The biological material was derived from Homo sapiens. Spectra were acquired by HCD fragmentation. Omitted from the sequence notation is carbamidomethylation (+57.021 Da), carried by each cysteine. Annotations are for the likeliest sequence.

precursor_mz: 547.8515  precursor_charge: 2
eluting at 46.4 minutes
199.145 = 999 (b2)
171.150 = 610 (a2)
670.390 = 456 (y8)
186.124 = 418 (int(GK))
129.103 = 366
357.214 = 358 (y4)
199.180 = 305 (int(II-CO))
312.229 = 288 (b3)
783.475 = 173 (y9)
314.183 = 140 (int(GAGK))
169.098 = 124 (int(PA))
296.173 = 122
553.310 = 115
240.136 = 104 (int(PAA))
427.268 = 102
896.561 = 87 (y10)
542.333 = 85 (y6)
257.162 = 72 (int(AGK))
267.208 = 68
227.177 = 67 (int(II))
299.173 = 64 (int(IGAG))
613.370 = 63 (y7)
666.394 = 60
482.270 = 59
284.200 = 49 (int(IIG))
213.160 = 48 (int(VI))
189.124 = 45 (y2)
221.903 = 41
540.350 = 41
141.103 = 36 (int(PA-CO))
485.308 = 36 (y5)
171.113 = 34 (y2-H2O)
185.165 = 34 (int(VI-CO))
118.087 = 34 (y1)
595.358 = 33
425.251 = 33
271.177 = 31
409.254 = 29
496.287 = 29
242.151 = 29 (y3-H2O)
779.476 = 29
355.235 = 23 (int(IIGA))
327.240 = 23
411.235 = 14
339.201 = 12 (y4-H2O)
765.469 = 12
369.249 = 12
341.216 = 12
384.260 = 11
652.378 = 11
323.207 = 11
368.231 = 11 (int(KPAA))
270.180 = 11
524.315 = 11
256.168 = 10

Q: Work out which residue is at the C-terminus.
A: V (valine).

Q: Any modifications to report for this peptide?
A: None to report.

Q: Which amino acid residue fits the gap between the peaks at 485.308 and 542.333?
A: The gap comes to 57.025. The residue that fits is glycine (G), residue mass 57.021.

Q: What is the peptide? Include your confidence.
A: {"VVIIGAGKPAAV": "very strong, 99%"}

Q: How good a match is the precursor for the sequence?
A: That is an error of +2.3 ppm, since the calculated m/z is 547.8502.

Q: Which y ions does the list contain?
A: y1, y2, y4, y5, y6, y7, y8, y9 and y10.